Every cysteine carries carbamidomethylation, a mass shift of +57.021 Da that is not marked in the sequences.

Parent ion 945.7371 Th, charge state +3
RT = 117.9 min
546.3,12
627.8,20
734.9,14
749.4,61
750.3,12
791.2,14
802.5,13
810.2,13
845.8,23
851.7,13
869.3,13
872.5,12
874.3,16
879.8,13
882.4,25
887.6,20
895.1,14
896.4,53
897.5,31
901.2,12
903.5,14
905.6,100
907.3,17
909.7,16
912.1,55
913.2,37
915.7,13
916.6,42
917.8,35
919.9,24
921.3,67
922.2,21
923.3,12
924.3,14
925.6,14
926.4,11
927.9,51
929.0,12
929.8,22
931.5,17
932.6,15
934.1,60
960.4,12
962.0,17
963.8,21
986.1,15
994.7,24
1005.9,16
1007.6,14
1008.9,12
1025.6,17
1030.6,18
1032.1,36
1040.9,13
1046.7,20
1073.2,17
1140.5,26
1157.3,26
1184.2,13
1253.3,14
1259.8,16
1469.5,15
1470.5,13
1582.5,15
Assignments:
mz,ion
749.4,y7
896.4,y8
1025.6,y9
1140.5,y10
1469.5,b12
1582.5,b13
905.6,b15^2
1007.6,y9-H2O
931.5,y17-H3PO4^2
921.3,b16-H3PO4^2
750.3,y7+i
897.5,y8+i
1470.5,b12+i
Sequence: ES(+79.97)ETFSDSS(+79.97)PIEIIDEFPTFVSAK
Conf.: 30%
Close rivals: ESETFS(+79.97)DSS(+79.97)PIEIIDEFPTFVSAK (prob. 20%); ESET(+79.97)FSDSS(+79.97)PIEIIDEFPTFVSAK (prob. 15%); ES(+79.97)ETFSDS(+79.97)SPIEIIDEFPTFVSAK (prob. 5%)
The site of the modification is ambiguous.

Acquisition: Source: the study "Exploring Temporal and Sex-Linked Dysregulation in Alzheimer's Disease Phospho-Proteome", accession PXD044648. The sample was sourced from Mus musculus. The sample: material: hippocampus; time: 9 months of age; extract: TiO2-enriched phosphopeptides. Protease for the digest: trypsin. Acquired on LTQ Orbitrap Elite with CID. Low-resolution MS/MS; allow 0.5 m/z on fragment masses.